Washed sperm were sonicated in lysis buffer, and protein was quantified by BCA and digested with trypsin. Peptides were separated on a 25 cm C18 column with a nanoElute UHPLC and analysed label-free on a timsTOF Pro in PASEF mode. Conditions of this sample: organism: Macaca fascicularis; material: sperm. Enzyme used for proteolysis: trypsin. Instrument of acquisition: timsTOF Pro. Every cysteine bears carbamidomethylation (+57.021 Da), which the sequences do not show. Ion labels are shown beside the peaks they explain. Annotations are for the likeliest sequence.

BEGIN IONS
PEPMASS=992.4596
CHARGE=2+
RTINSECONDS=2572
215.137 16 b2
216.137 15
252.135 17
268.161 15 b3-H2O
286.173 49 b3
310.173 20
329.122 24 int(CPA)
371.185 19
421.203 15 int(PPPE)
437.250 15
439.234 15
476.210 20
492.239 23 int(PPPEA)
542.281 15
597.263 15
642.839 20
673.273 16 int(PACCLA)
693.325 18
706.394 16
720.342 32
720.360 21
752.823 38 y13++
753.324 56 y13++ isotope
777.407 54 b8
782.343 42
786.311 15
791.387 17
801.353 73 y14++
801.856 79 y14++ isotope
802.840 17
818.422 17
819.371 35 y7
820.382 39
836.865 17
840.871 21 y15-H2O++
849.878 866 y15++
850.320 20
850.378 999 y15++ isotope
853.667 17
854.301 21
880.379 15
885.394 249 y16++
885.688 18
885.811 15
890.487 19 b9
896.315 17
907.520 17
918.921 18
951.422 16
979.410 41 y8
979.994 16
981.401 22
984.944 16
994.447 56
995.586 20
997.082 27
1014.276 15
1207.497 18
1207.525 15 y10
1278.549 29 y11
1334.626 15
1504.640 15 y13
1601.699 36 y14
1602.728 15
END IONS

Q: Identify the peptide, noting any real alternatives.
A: {"TLAPPPEALDCPACCLAK": 0.99}

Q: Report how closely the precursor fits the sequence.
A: The m/z calculates to 992.4705, so the error is -11.0 ppm.